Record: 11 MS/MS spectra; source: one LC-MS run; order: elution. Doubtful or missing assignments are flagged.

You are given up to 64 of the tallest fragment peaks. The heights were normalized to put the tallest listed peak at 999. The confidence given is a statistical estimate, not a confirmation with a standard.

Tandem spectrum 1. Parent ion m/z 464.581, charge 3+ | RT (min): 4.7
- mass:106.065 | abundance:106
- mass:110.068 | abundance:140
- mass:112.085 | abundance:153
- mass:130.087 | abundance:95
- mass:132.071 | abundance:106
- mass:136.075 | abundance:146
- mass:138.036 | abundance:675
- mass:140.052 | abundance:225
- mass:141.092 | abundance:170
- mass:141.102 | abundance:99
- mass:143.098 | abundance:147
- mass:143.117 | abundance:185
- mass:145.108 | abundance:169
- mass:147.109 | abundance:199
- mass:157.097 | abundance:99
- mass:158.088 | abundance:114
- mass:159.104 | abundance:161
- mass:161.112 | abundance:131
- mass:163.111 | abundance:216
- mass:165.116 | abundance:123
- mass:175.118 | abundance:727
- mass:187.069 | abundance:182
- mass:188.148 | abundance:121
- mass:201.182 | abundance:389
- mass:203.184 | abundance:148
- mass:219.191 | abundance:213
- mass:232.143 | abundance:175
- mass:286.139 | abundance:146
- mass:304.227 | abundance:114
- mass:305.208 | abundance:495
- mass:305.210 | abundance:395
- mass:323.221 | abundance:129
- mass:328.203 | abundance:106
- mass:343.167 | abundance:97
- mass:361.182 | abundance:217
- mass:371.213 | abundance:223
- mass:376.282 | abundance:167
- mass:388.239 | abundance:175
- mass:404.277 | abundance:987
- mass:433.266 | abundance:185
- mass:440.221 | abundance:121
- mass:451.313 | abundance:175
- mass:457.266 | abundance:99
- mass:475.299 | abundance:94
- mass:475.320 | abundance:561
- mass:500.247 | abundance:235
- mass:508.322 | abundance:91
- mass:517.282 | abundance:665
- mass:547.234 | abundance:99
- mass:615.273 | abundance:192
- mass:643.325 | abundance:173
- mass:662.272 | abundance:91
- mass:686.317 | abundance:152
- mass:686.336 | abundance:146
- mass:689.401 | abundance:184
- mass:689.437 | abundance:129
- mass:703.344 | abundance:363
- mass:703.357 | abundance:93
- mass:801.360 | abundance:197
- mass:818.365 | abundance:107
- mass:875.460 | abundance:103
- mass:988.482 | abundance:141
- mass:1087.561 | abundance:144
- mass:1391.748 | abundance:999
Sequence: (itraq8)-VAVDADEGRR - 90%
Calculated mass: 1390.7471 Da
Order not shown by the fragments: A5-D6, G8-R9
Peaks accounted for: imm(R-NH3) at 112.085, y1-NH3 at 158.088, y1 at 175.118, int. AVD at 286.139, cleaved tag at 305.210, y6-H2O^2+ at 343.167, y3-NH3 at 371.213, a1 at 376.282, y3 at 388.239, b1 at 404.277, b2 at 475.320, y4-NH3 at 500.247, y4 at 517.282, y5-NH3 at 615.273, y6-NH3 at 686.317, b4 at 689.401, y6 at 703.344, y7-NH3 at 801.360, y7 at 818.365, b6 at 875.460, y9 at 988.482, parent at 1391.748

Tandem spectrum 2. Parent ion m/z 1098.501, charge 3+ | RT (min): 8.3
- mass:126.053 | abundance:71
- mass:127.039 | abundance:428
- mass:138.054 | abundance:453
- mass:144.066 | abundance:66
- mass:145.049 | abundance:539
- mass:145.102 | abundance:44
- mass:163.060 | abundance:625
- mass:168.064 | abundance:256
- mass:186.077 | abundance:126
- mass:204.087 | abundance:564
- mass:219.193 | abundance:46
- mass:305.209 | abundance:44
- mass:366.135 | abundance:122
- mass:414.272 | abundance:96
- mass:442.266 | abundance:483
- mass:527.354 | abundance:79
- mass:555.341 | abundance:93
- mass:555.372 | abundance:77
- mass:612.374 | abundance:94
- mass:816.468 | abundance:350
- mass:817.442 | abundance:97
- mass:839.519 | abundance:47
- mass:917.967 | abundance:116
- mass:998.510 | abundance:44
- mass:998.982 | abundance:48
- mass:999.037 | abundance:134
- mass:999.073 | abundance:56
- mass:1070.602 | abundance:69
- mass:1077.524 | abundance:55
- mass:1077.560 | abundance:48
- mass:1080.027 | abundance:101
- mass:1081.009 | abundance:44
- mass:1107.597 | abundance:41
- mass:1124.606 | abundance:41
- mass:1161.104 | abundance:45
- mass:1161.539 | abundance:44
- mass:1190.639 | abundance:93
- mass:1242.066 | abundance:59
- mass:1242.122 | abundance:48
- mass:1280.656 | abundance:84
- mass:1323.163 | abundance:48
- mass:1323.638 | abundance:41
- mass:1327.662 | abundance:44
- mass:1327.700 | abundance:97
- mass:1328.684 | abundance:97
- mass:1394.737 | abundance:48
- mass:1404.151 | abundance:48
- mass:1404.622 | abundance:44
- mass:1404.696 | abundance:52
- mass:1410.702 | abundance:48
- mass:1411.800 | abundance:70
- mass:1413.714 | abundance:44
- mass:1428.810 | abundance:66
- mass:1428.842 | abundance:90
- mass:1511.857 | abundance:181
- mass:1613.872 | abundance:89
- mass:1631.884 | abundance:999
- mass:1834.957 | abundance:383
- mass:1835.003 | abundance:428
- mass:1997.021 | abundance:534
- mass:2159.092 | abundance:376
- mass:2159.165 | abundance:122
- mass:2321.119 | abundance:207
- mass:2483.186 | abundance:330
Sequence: unknown

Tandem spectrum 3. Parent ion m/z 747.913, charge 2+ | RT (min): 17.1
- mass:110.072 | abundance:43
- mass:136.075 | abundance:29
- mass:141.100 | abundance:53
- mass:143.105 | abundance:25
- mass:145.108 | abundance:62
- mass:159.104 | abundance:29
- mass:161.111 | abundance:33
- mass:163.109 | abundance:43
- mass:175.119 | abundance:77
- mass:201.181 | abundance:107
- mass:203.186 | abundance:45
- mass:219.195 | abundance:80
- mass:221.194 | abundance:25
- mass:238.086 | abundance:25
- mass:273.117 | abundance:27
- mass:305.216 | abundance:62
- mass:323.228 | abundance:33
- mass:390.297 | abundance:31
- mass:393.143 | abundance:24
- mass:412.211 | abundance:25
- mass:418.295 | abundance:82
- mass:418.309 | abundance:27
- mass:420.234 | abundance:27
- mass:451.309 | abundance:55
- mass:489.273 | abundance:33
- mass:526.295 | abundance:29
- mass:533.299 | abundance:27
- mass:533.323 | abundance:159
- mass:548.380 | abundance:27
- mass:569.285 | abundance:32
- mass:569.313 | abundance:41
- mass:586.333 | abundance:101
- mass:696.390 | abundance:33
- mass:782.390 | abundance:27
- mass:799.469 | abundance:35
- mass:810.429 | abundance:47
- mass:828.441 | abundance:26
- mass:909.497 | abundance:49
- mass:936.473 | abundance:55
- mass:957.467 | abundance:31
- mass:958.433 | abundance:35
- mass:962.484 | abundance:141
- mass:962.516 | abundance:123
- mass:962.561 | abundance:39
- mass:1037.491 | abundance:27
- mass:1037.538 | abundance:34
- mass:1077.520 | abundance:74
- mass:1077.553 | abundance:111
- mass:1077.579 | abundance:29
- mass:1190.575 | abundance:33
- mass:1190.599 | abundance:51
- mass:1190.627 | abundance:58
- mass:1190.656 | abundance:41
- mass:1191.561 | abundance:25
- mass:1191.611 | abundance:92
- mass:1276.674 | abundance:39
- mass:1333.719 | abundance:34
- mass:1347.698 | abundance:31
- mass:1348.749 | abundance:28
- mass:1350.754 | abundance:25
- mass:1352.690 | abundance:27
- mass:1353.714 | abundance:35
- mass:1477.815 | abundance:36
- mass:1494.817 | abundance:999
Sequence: (itraq8)-IDYNVPSINR - 90%
Calculated mass: 1493.8145 Da
Order not shown by the fragments: S7-N9
Peaks accounted for: imm(Y) at 136.075, y1 at 175.119, a1 at 390.297, int. DYN at 393.143, b1 at 418.295, y4 at 489.273, b2 at 533.323, y5-NH3 at 569.313, y5 at 586.333, b3 at 696.390, b4 at 810.429, b5 at 909.497, y8 at 962.516, y9 at 1077.520, parent at 1494.817

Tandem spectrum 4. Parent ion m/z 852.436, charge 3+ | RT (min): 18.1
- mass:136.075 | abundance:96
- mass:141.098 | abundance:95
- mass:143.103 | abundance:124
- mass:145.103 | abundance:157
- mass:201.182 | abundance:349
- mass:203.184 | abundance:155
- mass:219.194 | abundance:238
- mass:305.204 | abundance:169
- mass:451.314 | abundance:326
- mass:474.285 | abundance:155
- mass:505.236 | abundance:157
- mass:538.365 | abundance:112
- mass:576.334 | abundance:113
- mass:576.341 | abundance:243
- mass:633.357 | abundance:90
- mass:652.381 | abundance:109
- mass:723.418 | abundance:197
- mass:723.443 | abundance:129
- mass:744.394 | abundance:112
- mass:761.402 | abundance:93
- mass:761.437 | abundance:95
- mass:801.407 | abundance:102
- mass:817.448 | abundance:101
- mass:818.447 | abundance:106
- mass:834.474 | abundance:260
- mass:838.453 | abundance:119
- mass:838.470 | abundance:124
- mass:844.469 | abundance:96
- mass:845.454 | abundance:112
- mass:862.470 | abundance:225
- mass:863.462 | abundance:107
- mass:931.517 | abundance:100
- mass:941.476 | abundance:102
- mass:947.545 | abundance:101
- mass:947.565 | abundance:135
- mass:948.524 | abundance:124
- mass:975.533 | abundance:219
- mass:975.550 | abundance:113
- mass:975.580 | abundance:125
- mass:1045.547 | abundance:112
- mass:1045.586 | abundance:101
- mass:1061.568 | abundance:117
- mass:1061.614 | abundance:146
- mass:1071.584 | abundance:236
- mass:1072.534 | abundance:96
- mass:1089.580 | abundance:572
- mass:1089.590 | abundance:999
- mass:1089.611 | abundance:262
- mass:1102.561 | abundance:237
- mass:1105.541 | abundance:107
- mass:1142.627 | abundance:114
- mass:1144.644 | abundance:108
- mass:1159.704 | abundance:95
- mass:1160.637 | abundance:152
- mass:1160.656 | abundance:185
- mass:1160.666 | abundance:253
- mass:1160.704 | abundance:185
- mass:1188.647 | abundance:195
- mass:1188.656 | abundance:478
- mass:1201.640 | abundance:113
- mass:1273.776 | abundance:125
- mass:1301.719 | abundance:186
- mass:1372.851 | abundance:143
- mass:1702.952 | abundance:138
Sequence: not identified

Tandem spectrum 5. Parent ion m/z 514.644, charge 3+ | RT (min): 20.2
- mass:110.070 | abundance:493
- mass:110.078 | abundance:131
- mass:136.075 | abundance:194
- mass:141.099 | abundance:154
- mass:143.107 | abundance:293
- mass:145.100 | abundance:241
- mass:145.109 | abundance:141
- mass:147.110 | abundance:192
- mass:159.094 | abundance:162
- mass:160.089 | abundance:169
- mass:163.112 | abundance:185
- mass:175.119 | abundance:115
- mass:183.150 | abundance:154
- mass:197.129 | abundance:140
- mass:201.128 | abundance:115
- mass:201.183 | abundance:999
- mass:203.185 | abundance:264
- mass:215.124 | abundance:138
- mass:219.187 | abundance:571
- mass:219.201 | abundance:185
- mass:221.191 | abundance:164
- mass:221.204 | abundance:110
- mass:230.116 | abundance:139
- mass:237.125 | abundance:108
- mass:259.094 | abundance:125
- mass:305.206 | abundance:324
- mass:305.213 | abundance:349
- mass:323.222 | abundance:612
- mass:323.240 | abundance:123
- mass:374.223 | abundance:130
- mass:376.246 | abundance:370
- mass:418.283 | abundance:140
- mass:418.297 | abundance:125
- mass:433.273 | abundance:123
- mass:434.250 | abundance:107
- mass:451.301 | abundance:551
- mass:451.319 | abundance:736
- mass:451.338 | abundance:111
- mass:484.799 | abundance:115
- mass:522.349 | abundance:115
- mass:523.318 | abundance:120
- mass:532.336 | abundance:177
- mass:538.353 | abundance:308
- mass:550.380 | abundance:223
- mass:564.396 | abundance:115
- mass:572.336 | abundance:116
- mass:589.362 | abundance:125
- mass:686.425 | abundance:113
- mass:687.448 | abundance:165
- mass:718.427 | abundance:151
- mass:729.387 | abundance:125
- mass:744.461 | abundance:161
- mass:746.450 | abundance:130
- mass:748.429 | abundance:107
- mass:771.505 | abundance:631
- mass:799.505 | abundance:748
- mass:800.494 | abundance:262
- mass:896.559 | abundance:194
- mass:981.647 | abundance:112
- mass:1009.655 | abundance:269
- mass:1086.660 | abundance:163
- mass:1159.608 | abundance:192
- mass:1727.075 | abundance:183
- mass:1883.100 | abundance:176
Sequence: unidentified

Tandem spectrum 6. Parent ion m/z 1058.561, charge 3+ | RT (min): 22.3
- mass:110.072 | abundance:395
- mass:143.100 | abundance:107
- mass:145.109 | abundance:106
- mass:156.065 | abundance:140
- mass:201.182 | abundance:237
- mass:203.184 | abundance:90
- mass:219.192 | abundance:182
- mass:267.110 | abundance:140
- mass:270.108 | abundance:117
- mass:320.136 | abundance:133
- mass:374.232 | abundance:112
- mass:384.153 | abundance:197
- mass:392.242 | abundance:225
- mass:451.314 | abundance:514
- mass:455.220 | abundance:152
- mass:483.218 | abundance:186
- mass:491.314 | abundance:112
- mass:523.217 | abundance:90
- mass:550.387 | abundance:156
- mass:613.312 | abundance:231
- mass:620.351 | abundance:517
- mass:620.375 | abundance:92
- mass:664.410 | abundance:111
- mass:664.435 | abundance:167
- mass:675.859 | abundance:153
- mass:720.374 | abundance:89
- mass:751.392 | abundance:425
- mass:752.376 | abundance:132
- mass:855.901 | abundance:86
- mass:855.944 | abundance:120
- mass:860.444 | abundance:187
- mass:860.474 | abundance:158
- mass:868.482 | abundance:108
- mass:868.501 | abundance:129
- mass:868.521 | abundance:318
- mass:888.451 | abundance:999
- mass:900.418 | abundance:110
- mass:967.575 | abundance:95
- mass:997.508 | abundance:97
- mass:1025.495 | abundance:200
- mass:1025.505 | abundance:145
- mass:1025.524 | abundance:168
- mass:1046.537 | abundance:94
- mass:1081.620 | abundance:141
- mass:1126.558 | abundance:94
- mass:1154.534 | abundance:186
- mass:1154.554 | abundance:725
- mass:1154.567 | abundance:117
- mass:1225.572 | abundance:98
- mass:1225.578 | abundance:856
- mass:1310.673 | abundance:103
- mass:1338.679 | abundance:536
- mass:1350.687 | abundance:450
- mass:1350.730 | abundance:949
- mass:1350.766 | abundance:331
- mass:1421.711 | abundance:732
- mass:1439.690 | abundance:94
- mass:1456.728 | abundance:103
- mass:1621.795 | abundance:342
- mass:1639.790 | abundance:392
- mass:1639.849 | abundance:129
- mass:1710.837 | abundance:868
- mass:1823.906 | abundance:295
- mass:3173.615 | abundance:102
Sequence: (ac)-MHGAVQSGGRSPK(itraq8)ALNGPTTTQSLK(itraq8) - 50%; alternatively something else - 50%
Peaks accounted for: imm(H) at 110.072, b2^2+ at 156.065, y1 at 451.314, b14^2+ at 855.944, b18^2+ at 1046.537, y10 at 1350.766, b13 at 1639.849

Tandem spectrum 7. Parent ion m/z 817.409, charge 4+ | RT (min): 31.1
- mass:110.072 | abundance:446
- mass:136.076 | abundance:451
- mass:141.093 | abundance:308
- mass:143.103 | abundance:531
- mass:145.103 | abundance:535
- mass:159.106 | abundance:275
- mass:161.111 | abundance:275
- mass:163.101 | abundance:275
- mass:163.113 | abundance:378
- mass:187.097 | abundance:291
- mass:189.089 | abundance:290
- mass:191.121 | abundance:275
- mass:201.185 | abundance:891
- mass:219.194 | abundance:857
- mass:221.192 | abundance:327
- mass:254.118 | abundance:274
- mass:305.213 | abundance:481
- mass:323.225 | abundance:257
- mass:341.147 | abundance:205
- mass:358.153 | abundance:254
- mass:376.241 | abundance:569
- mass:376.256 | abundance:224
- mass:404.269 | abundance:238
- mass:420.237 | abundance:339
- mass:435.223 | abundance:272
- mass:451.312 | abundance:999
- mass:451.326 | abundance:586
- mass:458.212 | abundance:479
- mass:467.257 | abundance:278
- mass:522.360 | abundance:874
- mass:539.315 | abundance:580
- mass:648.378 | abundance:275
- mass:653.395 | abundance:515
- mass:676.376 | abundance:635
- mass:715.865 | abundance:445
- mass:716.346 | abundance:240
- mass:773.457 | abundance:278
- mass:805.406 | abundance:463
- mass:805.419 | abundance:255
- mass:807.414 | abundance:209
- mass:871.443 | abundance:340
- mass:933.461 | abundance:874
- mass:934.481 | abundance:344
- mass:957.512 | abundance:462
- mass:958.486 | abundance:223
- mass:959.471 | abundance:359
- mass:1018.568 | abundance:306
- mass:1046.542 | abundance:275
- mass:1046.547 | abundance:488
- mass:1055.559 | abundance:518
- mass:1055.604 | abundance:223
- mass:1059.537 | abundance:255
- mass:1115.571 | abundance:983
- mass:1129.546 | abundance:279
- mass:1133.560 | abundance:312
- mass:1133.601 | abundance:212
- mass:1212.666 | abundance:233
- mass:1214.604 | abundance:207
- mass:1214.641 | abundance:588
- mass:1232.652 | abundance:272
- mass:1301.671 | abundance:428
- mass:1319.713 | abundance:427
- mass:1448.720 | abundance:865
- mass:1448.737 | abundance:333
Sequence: (itraq8)-AYHEQLSVSEITNSAFEPSSMMAK(itraq8) isolated at M+1 - 90%
Calculated mass: 3264.6256 Da
Order not shown by the fragments: I11-E17, S19-M21
Peaks accounted for: imm(H) at 110.072, imm(Y) at 136.076, cleaved tag at 305.213, b1 at 376.256, y1 at 451.312, y2 at 522.360, b2 at 539.315, a3 at 648.378, y3 at 653.395, b3 at 676.376, b10-H2O^2+ at 715.865, b10-NH3^2+ at 716.346, b4 at 805.419, b5 at 933.461, y6 at 958.486, b15-NH3^2+ at 959.471, a6 at 1018.568, b6 at 1046.547, y7 at 1055.559, b7-H2O at 1115.571, b7 at 1133.601, b8-H2O at 1214.641, b8 at 1232.652, b9-H2O at 1301.671, b9 at 1319.713, b10 at 1448.737

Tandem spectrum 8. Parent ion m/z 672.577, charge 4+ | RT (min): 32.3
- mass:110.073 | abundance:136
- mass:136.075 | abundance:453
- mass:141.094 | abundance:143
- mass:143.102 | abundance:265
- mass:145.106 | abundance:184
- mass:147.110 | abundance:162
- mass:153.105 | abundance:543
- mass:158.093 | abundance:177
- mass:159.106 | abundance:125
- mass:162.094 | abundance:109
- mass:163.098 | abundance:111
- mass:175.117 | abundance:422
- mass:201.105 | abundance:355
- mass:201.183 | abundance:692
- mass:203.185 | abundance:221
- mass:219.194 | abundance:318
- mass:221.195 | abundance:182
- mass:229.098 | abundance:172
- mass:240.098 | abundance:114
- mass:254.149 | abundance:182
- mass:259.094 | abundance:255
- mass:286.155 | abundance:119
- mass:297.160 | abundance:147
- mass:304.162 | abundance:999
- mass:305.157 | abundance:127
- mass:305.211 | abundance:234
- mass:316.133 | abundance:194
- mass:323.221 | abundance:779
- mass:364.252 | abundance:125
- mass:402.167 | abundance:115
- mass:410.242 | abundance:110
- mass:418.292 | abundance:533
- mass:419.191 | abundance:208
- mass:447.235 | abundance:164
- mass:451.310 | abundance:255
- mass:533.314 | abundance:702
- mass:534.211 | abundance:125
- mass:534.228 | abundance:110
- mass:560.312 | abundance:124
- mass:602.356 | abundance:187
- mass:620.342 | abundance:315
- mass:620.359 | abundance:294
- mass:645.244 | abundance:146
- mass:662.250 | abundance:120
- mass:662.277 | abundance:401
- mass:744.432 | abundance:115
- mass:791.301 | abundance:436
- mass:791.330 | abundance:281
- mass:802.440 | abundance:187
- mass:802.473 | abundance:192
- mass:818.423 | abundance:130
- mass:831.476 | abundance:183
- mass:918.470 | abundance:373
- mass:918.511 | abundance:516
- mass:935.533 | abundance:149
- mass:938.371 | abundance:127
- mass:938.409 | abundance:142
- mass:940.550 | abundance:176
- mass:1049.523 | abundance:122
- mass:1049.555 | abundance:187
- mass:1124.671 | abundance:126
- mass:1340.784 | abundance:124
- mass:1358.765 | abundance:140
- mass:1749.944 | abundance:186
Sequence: no peptide assigned

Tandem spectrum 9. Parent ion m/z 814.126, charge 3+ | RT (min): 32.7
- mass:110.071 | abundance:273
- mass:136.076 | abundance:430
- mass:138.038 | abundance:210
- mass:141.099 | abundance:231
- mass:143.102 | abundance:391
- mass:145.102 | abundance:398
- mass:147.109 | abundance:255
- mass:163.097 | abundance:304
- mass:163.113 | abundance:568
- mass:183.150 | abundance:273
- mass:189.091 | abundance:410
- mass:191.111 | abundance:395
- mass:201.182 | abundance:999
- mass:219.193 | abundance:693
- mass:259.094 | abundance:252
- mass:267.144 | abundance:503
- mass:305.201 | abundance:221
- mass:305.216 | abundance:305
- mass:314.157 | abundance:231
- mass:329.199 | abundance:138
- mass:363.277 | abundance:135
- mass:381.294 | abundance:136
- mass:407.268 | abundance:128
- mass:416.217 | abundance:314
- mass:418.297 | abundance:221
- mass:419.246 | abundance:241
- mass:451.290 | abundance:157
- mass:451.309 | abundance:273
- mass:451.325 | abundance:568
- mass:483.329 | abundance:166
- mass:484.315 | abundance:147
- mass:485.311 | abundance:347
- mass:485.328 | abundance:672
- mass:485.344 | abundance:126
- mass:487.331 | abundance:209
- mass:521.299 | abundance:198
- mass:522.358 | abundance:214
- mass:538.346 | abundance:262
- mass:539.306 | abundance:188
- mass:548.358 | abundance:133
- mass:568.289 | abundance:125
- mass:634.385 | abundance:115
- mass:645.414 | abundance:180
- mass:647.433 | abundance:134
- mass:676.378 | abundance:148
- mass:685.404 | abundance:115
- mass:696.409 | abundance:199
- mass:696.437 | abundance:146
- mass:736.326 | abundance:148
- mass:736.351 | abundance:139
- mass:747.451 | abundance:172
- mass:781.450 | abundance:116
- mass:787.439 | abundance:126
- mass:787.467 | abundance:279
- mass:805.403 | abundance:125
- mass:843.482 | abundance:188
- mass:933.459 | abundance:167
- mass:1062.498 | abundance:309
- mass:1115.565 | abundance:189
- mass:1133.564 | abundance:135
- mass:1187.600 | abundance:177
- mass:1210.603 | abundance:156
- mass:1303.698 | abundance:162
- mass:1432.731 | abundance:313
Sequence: no reliable match

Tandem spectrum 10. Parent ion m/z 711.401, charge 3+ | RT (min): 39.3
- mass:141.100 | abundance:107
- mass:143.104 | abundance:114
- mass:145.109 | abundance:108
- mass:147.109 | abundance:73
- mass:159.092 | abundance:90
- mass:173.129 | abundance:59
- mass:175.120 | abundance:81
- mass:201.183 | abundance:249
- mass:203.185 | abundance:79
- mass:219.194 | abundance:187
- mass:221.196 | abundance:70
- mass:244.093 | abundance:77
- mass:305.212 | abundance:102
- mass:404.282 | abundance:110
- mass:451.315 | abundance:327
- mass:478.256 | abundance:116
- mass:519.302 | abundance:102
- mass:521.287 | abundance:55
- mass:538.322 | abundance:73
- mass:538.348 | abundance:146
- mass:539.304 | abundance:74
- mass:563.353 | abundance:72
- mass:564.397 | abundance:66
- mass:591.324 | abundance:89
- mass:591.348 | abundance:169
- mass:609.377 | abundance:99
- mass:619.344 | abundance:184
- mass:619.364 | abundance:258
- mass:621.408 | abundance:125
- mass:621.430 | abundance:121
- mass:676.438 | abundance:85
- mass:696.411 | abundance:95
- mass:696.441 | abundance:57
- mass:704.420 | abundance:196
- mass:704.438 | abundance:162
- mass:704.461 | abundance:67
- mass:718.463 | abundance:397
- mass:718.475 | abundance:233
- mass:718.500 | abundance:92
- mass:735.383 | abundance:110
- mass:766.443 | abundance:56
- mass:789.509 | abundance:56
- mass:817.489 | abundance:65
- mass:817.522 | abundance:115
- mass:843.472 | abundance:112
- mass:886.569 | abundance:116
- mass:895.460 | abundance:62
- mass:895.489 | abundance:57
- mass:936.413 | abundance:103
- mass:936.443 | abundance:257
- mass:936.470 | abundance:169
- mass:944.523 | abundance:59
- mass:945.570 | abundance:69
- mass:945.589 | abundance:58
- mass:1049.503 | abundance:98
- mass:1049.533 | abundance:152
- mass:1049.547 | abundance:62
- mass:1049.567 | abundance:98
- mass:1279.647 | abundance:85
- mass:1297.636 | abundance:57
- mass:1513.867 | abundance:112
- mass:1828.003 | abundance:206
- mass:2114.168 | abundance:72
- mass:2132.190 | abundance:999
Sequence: (itraq8)-SFLNEWK(itraq8)PIFSR - 65%; alternatively something else - 35%
Peaks accounted for: imm(W) at 159.092, y1 at 175.120, cleaved tag at 305.212, y5 at 619.364, b4 at 766.443, b5 at 895.489, b7 at 1513.867

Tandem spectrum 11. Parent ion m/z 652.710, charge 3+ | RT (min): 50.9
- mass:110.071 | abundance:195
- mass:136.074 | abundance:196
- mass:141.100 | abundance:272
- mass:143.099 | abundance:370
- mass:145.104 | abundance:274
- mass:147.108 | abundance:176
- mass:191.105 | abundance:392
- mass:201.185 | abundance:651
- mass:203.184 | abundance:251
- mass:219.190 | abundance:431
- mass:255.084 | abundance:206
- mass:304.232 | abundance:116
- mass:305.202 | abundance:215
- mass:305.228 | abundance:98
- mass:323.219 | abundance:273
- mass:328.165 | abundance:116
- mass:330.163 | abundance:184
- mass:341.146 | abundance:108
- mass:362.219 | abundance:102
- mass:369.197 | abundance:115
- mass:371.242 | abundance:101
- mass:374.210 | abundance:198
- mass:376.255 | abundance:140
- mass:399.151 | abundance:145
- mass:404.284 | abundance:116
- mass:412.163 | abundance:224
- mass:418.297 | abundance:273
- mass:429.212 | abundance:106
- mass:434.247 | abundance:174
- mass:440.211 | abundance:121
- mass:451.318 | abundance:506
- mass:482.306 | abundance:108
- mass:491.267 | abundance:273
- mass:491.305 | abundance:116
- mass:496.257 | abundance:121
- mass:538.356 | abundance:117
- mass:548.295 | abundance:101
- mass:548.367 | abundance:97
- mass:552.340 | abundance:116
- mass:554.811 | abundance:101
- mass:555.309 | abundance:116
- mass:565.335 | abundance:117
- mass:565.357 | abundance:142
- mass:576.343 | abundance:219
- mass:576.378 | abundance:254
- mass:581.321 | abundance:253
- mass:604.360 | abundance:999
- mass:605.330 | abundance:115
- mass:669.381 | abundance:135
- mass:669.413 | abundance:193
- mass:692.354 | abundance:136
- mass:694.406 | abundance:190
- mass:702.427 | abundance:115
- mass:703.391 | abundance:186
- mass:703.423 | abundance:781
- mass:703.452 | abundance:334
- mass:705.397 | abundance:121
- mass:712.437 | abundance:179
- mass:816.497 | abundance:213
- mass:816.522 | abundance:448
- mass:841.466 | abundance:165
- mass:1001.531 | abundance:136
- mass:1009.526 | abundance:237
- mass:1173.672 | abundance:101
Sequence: (itraq8)-EGLVLLEDAFNK(itraq8) - 99%
Calculated mass: 1955.1189 Da
Order not shown by the fragments: L6-D8
Peaks accounted for: b1 at 434.247, y1 at 451.318, b2 at 491.267, y2 at 565.357, b3 at 604.360, b4 at 703.423, y3 at 712.437, b5 at 816.522, y6-H2O at 1009.526, b8 at 1173.672

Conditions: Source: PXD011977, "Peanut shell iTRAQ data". Origin (species): Arachis hypogaea. Conditions of this sample: run type: fraction series; material: shell; extract: high-pH reversed-phase peptide fraction; itraq channels: mixed treatment conditions. For digestion, trypsin was used. The data come from TripleTOF 5600.